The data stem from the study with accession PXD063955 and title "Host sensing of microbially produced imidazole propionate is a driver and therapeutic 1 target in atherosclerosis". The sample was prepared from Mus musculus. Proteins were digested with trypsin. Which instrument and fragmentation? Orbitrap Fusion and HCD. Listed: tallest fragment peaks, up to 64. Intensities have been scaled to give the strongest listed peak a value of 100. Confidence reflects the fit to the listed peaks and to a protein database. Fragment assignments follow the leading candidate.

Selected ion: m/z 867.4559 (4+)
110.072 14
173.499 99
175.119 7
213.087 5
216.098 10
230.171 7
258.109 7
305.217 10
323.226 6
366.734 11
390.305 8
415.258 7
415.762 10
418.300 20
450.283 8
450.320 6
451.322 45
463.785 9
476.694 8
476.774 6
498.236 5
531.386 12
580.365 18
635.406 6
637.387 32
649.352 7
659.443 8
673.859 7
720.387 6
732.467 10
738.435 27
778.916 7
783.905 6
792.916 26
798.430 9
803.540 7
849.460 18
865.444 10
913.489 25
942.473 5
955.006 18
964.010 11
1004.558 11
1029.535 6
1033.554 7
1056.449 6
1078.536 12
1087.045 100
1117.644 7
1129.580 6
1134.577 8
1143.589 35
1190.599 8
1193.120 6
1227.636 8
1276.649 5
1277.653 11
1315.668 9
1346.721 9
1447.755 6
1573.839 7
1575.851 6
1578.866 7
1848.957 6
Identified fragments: [(451.322, "y1+ +K(tmtpro)"), (580.365, "y2+ +E"), (637.387, "y3+ +G"), (738.435, "y4+ +T"), (418.300, "b1+ +(tmtpro)-L"), (531.386, "b2+ +I"), (659.443, "b3+ +Q"), (1004.558, "b6+ +SEE"), (1117.644, "b7+ +I"), (1346.721, "b9+ +ND"), (1447.755, "b10+ +T"), (792.916, "b11++ +H"), (849.460, "b12++ +I"), (913.489, "b13++ +Q"), (964.010, "b14++ +T"), (1029.535, "b15++ +M"), (1087.045, "b16++ +D"), (1143.589, "b17++ +L"), (1193.120, "b18++ +V"), (783.905, "b11-H2O++"), (955.006, "b14-H2O++"), (1078.536, "b16-NH3++"), (1134.577, "b17-H2O++"), (1227.636, "b19-H2O++"), (390.305, "a1+"), (216.098, "int. QS"), (258.109, "int. QE"), (110.072, "Imm-H"), (305.217, "whole tag")]
Likeliest peptide: (tmtpro)-LIQSEEINDTHIQTMDLVSQETGEK(tmtpro), 99%
Molecular formula: C135[13C]14H246N34[15N]4O53S
Theoretical neutral mass: 3465.7794 Da
Precursor error: +4.3 ppm
From protein: STE20-like serine/threonine-protein kinase (Slk, O54988)
Observed mass: 3465.794 Da
Residues whose order the peaks leave open: S4-E6, N8-D9, S19-E21